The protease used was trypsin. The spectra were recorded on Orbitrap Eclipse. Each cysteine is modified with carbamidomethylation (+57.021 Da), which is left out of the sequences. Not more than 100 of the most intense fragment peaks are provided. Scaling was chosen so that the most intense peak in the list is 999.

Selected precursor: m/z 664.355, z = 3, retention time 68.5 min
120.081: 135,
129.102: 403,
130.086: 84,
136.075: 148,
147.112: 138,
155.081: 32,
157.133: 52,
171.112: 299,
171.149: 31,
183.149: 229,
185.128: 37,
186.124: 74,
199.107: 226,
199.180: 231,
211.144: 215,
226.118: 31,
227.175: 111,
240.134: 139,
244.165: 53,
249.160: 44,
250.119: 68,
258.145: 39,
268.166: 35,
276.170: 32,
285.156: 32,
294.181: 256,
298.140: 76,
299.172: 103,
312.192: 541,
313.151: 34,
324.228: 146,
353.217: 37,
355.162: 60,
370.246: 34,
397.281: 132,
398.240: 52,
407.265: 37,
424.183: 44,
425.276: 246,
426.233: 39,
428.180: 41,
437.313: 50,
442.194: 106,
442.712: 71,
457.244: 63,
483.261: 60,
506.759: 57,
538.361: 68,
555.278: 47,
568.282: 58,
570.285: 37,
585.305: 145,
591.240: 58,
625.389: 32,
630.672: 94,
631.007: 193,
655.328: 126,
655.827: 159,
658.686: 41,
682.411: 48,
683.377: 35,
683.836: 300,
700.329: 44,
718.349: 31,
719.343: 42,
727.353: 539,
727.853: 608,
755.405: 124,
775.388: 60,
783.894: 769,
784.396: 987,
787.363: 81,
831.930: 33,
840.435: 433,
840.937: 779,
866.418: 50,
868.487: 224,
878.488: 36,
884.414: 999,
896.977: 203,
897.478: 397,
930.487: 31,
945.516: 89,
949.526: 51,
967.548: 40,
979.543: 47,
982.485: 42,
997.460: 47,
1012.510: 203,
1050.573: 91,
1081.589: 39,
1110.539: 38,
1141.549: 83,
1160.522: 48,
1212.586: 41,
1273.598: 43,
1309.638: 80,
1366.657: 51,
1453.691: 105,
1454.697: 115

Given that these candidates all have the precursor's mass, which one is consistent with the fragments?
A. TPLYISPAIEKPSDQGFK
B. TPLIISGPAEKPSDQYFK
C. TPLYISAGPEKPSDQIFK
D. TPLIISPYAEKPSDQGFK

Chosen: B (TPLIISGPAEKPSDQYFK).

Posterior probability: 0.99
Fragment assignments: [(120.081, "Imm-F"), (129.102, "y1-18"), (130.086, "y1-17"), (136.075, "Imm-Y"), (147.112, "y1"), (155.081, "int GP"), (171.112, "a2"), (183.149, "int PL-28"), (199.107, "b2"), (199.180, "int LI-28"), (211.144, "int PL"), (226.118, "int GPA"), (227.175, "int LI"), (240.134, "int EK-18"), (258.145, "int EK"), (276.170, "y2-18"), (294.181, "y2"), (298.140, "int PAE"), (312.192, "b3"), (313.151, "int SGPA"), (324.228, "int PLI"), (355.162, "int GPAE"), (397.281, "a4"), (407.265, "b4-18"), (425.276, "b4"), (426.233, "int PAEK"), (428.180, "int PSDQ"), (437.313, "int PLII"), (442.712, "y7^2+"), (457.244, "y3"), (506.759, "y8^2+"), (538.361, "b5"), (568.282, "y4-17"), (585.305, "y4"), (591.240, "int PSDQY"), (625.389, "b6"), (630.672, "y17^3+"), (631.007, "y17^3+ isotope"), (655.328, "y11^2+"), (655.827, "y11^2+ isotope"), (658.686, "precursor-17^3+"), (682.411, "b7"), (683.836, "y12^2+"), (700.329, "y5"), (718.349, "y13-18^2+"), (727.353, "y13^2+"), (727.853, "y13^2+ isotope"), (775.388, "y14-17^2+"), (783.894, "y14^2+"), (784.396, "y14^2+ isotope"), (787.363, "y6"), (831.930, "y15-17^2+"), (840.435, "y15^2+"), (840.937, "y15^2+ isotope"), (884.414, "y7"), (896.977, "y16^2+"), (897.478, "y16^2+ isotope"), (979.543, "b10"), (1012.510, "y8"), (1141.549, "y9"), (1212.586, "y10"), (1309.638, "y11"), (1366.657, "y12"), (1453.691, "y13"), (1454.697, "y13 isotope")]